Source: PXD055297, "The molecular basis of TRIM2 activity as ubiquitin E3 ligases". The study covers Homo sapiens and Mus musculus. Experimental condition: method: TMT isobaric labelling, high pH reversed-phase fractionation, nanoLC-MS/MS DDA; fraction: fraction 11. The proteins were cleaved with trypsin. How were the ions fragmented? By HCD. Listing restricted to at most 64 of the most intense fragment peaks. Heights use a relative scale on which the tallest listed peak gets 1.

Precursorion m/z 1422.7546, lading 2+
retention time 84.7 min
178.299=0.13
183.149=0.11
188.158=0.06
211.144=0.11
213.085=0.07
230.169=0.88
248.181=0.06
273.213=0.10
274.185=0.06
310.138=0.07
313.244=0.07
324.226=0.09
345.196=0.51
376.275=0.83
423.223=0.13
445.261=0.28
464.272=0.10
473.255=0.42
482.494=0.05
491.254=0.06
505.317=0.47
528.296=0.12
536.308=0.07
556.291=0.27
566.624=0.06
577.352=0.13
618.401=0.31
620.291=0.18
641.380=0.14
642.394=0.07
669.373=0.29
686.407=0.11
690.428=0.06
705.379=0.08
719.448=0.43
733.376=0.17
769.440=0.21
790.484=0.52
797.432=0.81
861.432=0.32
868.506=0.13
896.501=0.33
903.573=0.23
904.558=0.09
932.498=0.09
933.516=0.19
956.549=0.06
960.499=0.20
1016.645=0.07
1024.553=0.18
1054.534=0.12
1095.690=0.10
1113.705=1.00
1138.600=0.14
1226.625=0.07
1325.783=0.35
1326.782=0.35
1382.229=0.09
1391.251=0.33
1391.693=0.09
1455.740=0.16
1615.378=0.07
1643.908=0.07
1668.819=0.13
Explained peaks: 376.275 = y(1)+; 505.317 = y(2)+; 618.401 = y(3)+; 719.448 = y(4)+; 790.484 = y(5)+; 903.573 = y(6)+; 1016.645 = y(7)+; 1113.705 = y(8)+; 1325.783 = y(10)+; 345.196 = b(1)+; 473.255 = b(2)+; 620.291 = b(3)+; 733.376 = b(4)+; 861.432 = b(5)+; 960.499 = b(6)+; 1095.690 = y(8)-H2O+; 769.440 = y(12)-H2O++; 556.291 = b(3)-CH4SO+; 669.373 = b(4)-CH4SO+; 797.432 = b(5)-CH4SO+; 896.501 = b(6)-CH4SO+; 1024.553 = b(7)-CH4SO+; 1138.600 = b(8)-CH4SO+; 445.261 = a(2)+; 705.379 = a(4)+; 183.149 = internal PL-CO; 211.144 = internal PL; 213.085 = internal PD; 310.138 = internal PDP; 324.226 = internal PLL; 423.223 = internal PDPL; 536.308 = internal PDPLL; 230.169 = intact tag; 1326.782 = y(10)+ M+1
Sequences that fit:
- (tmt)-DQM(ox)LQVQNSTEPDPLLATLEK(tmt), 99%
Mods: a TMT 6/10/11-plex tag on the N-terminus, oxidation on M3 and a TMT 6/10/11-plex tag on K21
Calculated monoisotopic mass: 2843.4992 Da
Error: -1.6 ppm
Intensity explained: 78%
Backbone bonds with an ion: 15 of 20
Protein: Serine/threonine-protein phosphatase 6 regulatory subunit 3 (Ppp6r3, Q922D4)
Residues: 224-244
Taxon: Mus musculus
Neutral mass: 2843.495 Da
Residues the ladder does not order: Q7-E11, P12-D13